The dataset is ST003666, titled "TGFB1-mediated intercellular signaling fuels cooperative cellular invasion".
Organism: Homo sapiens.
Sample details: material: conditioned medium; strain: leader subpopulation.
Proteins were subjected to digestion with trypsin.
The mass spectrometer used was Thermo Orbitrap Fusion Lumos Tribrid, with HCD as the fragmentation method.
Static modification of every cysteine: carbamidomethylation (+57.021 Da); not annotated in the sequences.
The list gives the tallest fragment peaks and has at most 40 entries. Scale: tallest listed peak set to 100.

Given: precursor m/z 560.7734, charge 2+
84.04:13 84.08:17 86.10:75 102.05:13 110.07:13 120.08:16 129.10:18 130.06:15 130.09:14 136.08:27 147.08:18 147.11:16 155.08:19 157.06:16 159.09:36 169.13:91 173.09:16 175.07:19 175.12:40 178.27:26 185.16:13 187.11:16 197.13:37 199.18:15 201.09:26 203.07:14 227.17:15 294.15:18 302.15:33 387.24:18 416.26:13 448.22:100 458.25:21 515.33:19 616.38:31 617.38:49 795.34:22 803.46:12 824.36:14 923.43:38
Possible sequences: no peptide assigned